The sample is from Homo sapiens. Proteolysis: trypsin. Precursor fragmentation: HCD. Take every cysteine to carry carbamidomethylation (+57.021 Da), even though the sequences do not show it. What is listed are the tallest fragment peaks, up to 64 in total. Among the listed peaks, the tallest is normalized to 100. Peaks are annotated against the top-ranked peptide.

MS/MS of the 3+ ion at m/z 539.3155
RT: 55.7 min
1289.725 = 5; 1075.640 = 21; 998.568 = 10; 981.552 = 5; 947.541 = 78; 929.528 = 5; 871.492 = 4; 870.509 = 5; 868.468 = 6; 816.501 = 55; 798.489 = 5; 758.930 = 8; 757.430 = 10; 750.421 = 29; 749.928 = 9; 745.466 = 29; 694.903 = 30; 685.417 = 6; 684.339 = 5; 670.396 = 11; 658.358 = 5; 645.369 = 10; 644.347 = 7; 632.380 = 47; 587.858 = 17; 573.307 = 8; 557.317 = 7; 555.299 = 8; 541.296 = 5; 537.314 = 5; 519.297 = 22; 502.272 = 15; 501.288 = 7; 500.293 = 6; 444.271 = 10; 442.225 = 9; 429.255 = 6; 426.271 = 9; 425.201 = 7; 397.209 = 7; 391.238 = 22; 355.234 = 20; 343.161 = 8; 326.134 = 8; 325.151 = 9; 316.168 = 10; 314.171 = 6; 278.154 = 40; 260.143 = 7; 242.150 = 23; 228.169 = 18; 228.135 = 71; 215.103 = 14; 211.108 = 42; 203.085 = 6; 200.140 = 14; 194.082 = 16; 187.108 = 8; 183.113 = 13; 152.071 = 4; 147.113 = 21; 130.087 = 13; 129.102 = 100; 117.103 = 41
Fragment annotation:
147.113  y1
278.154  y2
391.238  y3
519.297  y4
632.380  y5
745.466  y6
816.501  y7
947.541  y8
1075.640  y9
587.858  y10++
1289.725  y11
645.369  y11++
694.903  y12++
758.930  y13++
228.135  b2
442.225  b4
541.296  b5
129.102  y1-H2O
130.087  y1-NH3
260.143  y2-H2O
501.288  y4-H2O
502.272  y4-NH3
749.928  y13-H2O++
750.421  y13-NH3++
211.108  b2-NH3
425.201  b4-NH3
200.140  a2
187.108  internal VD-CO
203.085  internal MA
215.103  internal VD
228.169  internal VK
242.150  internal LQ
314.171  internal VDV
316.168  internal MAI
343.161  internal QVD
355.234  internal ILQ
426.271  internal AILQ
429.255  internal MAIL
Rank 1: VQVDVKMAILQIMK
ID confidence: almost certain, 99%
PTMs: none | Elemental formula: C72H130N18O19S2 | Calculated monoisotopic mass: 1614.9201 Da | Precursor error: +2.8 ppm | Matched intensity: 79% | Bond coverage: 13 of 13 | Source protein: Transcription intermediary factor 1-beta (TRIM28, Q13263) | Protein's organism: Homo sapiens | Neutral mass: 1614.925 Da | Residues whose order the peaks leave open: none